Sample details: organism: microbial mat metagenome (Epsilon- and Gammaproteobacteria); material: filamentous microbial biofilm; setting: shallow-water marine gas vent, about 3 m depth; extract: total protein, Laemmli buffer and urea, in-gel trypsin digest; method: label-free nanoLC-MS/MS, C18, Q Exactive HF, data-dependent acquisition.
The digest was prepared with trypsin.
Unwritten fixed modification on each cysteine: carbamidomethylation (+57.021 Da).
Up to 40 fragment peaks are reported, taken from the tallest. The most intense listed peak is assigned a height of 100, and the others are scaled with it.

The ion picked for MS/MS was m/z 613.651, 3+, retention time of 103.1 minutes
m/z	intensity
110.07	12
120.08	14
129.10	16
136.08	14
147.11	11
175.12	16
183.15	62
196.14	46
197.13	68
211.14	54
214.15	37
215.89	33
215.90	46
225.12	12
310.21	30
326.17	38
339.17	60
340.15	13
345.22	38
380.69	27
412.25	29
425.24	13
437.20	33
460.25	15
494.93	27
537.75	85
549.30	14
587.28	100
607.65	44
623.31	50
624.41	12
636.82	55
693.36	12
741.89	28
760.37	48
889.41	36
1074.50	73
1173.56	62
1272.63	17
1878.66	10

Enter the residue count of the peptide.
Number of residues: 16.

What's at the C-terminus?
Arginine, i.e. R.

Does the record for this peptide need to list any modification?
Nope.

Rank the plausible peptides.
QLDPLVIGQDHYDVAR (prob. 99%)

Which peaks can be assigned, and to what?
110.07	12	immonium H
120.08	14	?
129.10	16	?
136.08	14	immonium Y
147.11	11	?
175.12	16	y1
183.15	62	internal-PL-CO
196.14	46	?
197.13	68	?
211.14	54	internal-PL
214.15	37	a2
215.89	33	?
215.90	46	?
225.12	12	b2-NH3
310.21	30	internal-PLV
326.17	38	internal-LDP
339.17	60	b3-H2O
340.15	13	b3-NH3
345.22	38	y3
380.69	27	y6++
412.25	29	?
425.24	13	internal-DPLV
437.20	33	b4-NH3
460.25	15	y4
494.93	27	y13+++
537.75	85	?
549.30	14	b5-H2O
587.28	100	y10++
607.65	44	precursor-H2O+++
623.31	50	y5
624.41	12	?
636.82	55	y11++
693.36	12	y12++
741.89	28	y13++
760.37	48	y6
889.41	36	?
1074.50	73	?
1173.56	62	y10
1272.63	17	y11
1878.66	10	?